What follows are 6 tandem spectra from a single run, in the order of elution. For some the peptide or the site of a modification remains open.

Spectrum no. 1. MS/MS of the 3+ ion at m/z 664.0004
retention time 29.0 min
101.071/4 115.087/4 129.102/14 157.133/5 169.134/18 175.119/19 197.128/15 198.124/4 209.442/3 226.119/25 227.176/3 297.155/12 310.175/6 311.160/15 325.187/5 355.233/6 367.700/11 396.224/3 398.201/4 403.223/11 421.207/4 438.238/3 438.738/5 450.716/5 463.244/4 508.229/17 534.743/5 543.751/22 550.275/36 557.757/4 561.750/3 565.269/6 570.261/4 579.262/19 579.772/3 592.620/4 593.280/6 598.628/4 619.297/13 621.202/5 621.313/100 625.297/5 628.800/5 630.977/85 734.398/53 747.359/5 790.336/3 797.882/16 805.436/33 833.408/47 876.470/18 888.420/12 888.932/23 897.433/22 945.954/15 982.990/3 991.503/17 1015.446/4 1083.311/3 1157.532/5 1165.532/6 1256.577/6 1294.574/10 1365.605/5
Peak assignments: none made
Ranked matches: unidentified

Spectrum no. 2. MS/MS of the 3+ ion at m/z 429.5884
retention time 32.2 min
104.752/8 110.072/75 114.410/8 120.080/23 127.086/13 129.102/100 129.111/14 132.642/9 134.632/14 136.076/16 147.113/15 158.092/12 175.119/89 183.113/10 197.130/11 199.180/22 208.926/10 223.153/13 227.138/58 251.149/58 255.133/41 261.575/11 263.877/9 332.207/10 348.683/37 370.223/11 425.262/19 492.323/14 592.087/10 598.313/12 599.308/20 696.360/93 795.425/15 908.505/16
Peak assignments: 110.072 immonium H; 158.092 y(1)-NH3; 175.119 y(1); 223.153 internal-IH-CO; 251.149 internal-IH; 348.683 y(5) 2+; 425.262 y(3); 492.323 b(4); 599.308 y(4); 696.360 y(5); 795.425 y(6); 908.505 y(7)
Ranked matches:
* KIHLVPC[Propionamide]HLR | 90%

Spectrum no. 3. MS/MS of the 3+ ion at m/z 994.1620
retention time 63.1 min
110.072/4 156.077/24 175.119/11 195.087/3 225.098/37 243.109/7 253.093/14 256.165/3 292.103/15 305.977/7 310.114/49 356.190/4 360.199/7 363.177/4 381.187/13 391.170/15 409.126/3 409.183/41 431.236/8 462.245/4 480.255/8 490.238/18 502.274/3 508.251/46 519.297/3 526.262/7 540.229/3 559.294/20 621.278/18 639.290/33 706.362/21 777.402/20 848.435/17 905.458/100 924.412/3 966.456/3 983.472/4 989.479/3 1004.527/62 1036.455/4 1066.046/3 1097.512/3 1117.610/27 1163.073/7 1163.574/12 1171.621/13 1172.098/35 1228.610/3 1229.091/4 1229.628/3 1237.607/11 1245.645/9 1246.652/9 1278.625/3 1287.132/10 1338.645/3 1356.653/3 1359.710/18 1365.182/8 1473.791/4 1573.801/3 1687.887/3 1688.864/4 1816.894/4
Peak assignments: 110.072 immonium H; 175.119 y(1); 195.087 internal-HG; 225.098 a(2); 243.109 internal-NQ; 253.093 b(2); 256.165 internal-GVV; 292.103 b(3)-H2O; 310.114 b(3); 356.190 internal-LNQ; 360.199 y(3); 381.187 a(4); 391.170 b(4)-H2O; 409.183 b(4); 431.236 y(4); 480.255 a(5); 490.238 b(5)-H2O; 502.274 y(5); 508.251 b(5); 526.262 internal-PDANK; 559.294 y(6); 621.278 b(6)-H2O; 639.290 b(6); 706.362 y(7); 777.402 y(8); 848.435 y(9); 905.458 y(10); 1004.527 y(11); 1036.455 b(10); 1117.610 y(12); 1163.073 y(23)-NH3 2+; 1163.574 y(23)-NH3 2+ M+1; 1228.610 y(24)-NH3 2+; 1359.710 y(14); 1687.887 y(17)
Ranked matches:
* N[Deamidated]HGVVMPDANKENTLNQLVGAAFGAAGQR | 99%

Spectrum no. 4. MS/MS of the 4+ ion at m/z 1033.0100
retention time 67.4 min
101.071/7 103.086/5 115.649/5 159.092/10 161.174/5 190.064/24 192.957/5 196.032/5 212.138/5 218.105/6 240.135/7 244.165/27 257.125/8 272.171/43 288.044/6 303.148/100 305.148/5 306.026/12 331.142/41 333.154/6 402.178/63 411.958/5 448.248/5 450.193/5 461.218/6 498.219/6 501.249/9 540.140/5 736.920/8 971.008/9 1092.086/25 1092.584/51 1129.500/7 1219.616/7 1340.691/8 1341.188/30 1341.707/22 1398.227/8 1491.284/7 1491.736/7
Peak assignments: none made
Ranked matches: no confident match

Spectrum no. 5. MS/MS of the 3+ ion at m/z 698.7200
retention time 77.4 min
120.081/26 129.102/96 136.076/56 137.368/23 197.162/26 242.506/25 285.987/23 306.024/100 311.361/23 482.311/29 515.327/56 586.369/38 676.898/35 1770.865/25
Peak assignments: 129.102 b(2) 2+; 482.311 b(9) 2+
Ranked matches:
* KKNKPKPAAEPSNGIPDSSK with an M+1 precursor | 45%
* KKNKPKPAAEPSN[Deamidated]GIPDSSK | 5%
* another sequence or form | 50%

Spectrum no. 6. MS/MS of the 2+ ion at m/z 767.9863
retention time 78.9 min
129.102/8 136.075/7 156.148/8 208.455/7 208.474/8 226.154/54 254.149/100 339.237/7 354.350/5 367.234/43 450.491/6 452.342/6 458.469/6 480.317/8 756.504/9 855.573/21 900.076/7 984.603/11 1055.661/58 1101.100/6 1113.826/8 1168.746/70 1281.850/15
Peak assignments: 226.154 a(2); 254.149 b(2); 339.237 a(3); 367.234 b(3); 480.317 b(4); 756.504 y(6); 855.573 y(7); 984.603 y(8); 1055.661 y(9); 1168.746 y(10); 1281.850 y(11)
Ranked matches:
* [Delta:H(2)C(2)]-NLLLAEVINIIKR | 80%
* another sequence or form | 20%

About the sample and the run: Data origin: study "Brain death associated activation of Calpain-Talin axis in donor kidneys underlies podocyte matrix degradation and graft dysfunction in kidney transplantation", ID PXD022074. The material is from Homo sapiens. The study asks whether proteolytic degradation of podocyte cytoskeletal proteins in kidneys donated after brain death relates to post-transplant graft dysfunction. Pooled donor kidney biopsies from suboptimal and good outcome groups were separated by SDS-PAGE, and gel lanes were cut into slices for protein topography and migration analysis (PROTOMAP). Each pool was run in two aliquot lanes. The sample: run type: fraction series; material: kidney cortex biopsy, pooled; fraction: gel slice 13. Proteins were digested with trypsin. Measured on Q Exactive HF.